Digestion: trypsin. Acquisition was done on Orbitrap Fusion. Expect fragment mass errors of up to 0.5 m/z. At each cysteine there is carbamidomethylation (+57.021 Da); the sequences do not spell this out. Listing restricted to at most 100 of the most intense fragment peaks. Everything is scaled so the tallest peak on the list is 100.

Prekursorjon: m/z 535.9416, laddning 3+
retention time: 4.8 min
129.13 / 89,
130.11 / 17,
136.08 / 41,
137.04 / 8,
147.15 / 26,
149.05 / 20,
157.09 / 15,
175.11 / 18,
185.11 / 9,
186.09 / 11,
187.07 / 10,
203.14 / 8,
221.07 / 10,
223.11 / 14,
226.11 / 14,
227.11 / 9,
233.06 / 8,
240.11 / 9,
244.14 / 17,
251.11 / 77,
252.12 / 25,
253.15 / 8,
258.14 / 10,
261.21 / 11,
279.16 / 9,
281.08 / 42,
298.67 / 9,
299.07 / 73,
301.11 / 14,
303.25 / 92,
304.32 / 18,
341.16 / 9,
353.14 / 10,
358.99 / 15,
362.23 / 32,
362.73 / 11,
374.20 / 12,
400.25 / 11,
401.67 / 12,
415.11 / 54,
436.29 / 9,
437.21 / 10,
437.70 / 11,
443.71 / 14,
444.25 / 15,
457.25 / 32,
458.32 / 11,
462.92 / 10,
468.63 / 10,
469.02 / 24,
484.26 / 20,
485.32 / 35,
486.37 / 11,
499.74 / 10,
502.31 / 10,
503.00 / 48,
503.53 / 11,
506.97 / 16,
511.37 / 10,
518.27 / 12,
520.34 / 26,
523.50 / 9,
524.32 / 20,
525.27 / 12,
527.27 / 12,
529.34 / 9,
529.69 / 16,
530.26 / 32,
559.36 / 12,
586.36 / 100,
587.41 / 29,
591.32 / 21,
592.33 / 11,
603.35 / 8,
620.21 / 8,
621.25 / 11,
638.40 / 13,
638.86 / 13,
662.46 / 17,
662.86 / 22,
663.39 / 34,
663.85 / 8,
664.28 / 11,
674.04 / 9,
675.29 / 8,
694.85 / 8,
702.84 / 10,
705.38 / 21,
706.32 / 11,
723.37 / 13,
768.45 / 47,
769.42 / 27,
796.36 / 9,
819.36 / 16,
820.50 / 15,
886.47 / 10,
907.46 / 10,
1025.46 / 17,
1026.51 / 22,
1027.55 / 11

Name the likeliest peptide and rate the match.
1) SDKVEKDVNASTANK [0.99]

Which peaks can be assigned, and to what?
mz,ion
129.13,y1-H2O
147.15,y1
175.11,a2
185.11,b2-H2O
203.14,b2
261.21,y2
303.25,a3
353.14,y7^2+
401.67,b7^2+
520.34,y5
524.32,y10^2+
530.26,precursor-H2O^3+
559.36,b5
591.32,y6
705.38,y7
706.32,y7 M+1

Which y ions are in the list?
y1, y2, y5, y6, y7 and y10.